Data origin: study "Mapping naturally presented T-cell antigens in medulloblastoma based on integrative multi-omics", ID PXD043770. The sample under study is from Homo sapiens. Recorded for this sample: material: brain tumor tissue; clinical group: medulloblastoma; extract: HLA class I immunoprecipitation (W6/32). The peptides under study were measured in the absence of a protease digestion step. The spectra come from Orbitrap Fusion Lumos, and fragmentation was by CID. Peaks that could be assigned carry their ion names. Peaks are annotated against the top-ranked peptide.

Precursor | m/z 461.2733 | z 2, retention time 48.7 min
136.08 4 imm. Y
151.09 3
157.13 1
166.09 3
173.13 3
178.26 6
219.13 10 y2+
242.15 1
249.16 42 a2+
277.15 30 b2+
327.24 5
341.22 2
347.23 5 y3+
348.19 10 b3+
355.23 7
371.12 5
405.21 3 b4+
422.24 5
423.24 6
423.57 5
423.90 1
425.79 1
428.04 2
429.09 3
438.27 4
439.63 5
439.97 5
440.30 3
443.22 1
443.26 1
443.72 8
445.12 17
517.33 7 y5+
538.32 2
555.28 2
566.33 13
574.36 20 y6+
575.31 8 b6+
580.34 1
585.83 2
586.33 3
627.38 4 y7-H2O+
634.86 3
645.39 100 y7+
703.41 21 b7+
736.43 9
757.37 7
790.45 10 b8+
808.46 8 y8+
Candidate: IYAGGIKSI (high, 99%)
Elemental formula: C43H72N10O12; Share of listed intensity explained: 65%; Backbone bonds with an ion: 7 of 8; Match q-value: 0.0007; Taxon: Homo sapiens; Neutral mass: 920.532 Da; Order taken from the database: G5-I6